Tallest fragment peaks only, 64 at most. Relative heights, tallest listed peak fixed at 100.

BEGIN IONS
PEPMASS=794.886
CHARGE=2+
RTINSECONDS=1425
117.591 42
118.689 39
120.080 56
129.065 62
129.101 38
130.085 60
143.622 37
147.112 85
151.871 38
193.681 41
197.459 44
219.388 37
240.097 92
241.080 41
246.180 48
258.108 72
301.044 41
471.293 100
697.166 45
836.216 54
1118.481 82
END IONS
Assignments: y1 at 147.112, y2 at 246.180, y5 at 471.293, b2 at 258.108, b10 at 1118.481, y1-18 at 129.101, y1-17 at 130.085, b2-18 at 240.097, b2-17 at 241.080, int(GA) at 129.065, immonium F at 120.080
Suggested sequence: EQFGAEQRGDGPAVK
Estimated confidence: 90%
Elemental formula: C67H105N21O24; Share of listed intensity explained: 64%; Cleavages seen: 4 of 14; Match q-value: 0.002; Protein match: Uncharacterized protein (NITMOv2_1145, A0A0K2G9C9); Measured neutral mass: 1587.757 Da

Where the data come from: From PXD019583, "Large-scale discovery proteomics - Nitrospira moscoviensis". Sample species: Nitrospira moscoviensis. Proteolysis was carried out with trypsin. Spectra from Q Exactive.